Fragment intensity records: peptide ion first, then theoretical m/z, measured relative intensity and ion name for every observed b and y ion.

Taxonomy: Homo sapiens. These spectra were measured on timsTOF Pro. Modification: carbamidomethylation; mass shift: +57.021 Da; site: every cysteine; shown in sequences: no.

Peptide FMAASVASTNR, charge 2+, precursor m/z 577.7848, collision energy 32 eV
279.116 (406) = b2
350.153 (547) = b3
477.242 (491) = y4
508.222 (472) = b5
548.279 (425) = y5
647.347 (486) = y6
734.379 (1000) = y7
805.416 (691) = y8
876.453 (930) = y9

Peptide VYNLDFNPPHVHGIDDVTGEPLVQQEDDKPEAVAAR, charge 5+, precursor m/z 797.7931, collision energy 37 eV
317.193 (659) = y3
377.182 (594) = b3
421.248 (957) = y8^2
478.762 (1000) = y9^2
487.299 (667) = y5
600.796 (964) = y11^2
605.293 (232) = b5
616.341 (319) = y6
664.826 (949) = y12^2
713.394 (529) = y7
728.855 (493) = y13^2
752.361 (529) = b6
778.389 (804) = y14^2
834.931 (587) = y15^2
841.489 (515) = y8
866.404 (312) = b7
883.458 (870) = y16^2
956.516 (478) = y9
976.490 (283) = y18^2
1017.489 (717) = b18^2
1027.013 (602) = y19^2
1046.000 (812) = b19^2
1071.543 (312) = y10
1076.548 (283) = y20^2
1110.521 (841) = b20^2
1328.644 (398) = y12
1433.696 (370) = b12
1456.703 (398) = y13

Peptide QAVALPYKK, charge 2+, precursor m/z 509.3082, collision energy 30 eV
275.208 (338) = y2
370.208 (775) = b4
535.324 (695) = y4
648.408 (556) = y5
719.445 (1000) = y6
818.513 (225) = y7
889.551 (397) = y8

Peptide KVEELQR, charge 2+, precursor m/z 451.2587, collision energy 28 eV
228.171 (208) = b2
303.178 (260) = y2
357.213 (237) = b3
416.262 (327) = y3
486.256 (23) = b4
545.304 (162) = y4
599.340 (169) = b5
674.347 (1000) = y5
773.415 (727) = y6

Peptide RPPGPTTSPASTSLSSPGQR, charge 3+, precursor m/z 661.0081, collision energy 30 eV
408.235 (516) = b4
457.252 (667) = y4
481.756 (189) = b10^2
525.272 (138) = b11^2
544.284 (472) = y5
594.304 (629) = y12^2
631.316 (1000) = y6
675.854 (654) = b14^2
707.383 (516) = b7
744.400 (553) = y7
794.416 (390) = b8
831.432 (428) = y8
932.480 (283) = y9
962.505 (283) = b10
1019.512 (63) = y10
1049.537 (358) = b11
1090.549 (126) = y11